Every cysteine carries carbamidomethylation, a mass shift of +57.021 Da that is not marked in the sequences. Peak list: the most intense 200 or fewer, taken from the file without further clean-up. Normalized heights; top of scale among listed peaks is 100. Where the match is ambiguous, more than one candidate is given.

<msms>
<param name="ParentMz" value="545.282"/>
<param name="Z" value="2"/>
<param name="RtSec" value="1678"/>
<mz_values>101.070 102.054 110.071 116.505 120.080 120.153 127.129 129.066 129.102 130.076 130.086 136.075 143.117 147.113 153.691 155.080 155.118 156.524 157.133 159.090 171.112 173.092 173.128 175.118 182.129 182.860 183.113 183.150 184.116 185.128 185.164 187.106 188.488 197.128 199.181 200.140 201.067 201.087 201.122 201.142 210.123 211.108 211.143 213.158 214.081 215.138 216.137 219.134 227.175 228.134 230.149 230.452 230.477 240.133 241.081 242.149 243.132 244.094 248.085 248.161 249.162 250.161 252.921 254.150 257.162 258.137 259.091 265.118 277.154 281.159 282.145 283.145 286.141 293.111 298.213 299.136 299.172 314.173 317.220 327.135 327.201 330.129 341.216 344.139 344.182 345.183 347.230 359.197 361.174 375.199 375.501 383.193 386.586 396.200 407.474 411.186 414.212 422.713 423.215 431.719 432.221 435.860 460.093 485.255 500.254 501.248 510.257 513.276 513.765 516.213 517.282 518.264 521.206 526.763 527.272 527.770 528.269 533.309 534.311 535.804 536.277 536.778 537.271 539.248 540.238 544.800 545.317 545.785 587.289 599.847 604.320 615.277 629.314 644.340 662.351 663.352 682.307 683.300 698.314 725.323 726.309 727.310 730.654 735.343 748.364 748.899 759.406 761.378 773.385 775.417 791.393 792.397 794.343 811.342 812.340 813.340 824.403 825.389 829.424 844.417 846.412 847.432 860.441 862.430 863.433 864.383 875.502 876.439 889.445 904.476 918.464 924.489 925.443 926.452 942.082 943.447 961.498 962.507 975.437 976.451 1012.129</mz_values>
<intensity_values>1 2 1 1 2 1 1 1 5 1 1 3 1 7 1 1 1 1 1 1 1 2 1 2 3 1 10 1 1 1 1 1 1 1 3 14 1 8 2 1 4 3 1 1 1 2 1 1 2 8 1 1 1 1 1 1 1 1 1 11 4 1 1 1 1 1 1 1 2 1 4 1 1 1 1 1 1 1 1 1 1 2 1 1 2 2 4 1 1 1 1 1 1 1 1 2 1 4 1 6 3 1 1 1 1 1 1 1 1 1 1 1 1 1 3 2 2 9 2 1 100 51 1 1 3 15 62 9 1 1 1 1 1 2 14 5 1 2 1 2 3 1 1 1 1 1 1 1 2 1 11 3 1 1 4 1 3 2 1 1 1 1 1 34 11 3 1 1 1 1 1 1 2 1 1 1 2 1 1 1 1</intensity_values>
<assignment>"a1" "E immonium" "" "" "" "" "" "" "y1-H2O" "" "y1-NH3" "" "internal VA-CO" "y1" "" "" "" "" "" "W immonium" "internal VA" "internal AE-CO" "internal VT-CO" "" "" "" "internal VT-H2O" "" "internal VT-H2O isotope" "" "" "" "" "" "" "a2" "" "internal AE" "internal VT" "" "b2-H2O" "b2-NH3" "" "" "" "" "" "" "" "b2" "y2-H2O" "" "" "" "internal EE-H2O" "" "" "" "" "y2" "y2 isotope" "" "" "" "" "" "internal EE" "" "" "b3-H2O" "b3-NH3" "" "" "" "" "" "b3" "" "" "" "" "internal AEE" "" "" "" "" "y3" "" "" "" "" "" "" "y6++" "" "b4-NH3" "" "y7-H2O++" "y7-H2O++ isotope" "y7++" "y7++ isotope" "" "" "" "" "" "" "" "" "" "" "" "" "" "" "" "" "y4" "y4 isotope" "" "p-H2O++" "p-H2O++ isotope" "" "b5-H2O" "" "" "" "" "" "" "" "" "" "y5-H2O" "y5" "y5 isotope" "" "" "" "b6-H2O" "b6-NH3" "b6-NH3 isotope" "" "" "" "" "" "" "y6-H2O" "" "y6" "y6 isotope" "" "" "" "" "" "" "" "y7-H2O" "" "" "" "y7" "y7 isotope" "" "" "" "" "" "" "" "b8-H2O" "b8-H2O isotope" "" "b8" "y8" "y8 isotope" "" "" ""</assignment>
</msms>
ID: QVAEEWVTK
Conf.: 99%
Mods: none
Cleavages seen: 8 of 8
Neutral mass: 1088.549 Da
Residues whose order the peaks leave open: none

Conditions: Experimental condition: run type: standard. The peptide ions were fragmented by HCD. Material: synthetic peptides.